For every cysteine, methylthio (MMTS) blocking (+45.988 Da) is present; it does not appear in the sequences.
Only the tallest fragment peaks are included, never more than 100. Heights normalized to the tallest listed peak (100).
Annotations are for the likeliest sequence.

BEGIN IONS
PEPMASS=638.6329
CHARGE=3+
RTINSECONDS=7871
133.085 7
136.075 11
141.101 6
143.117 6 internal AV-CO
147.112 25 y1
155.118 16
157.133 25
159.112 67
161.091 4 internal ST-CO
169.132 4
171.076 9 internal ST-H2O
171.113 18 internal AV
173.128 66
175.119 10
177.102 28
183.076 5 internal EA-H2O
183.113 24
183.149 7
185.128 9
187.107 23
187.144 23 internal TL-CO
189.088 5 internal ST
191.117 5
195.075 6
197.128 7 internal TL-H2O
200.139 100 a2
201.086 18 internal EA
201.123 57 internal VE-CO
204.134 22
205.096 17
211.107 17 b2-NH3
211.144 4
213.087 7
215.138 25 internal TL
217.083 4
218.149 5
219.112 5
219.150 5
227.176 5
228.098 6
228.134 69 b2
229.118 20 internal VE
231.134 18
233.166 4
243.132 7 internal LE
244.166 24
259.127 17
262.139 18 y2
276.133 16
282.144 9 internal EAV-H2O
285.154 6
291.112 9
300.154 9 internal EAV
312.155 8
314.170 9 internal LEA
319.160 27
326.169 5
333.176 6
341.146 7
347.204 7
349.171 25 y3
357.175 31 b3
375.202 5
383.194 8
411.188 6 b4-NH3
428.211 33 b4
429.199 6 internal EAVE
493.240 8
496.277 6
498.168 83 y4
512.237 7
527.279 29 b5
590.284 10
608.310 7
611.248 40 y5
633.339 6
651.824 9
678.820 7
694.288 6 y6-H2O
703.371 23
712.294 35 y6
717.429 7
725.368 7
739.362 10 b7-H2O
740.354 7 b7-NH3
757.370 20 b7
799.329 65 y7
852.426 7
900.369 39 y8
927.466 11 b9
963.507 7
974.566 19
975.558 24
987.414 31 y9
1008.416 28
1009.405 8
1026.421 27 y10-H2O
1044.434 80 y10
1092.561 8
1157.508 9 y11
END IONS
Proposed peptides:
1) NLEAVETLGSTSTICSDK [confident, 99%]
Molecular formula: C77H132N20O32S2
Share of listed intensity explained: 58%
Backbone bonds with an ion: 15 of 17
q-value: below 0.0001
Residues the ladder does not order: N1-L2, E6-T7

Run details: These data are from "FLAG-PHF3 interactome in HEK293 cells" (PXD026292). Taxon: Homo sapiens. Conditions of this sample: strain: HEK293T; material: cells (anti-FLAG immunoprecipitate); treatment: empty vector control; time: 48 h after transfection; extract: glycine eluate, trypsin digest. Digestion of the proteins employed trypsin. Acquisition: HCD on Q Exactive.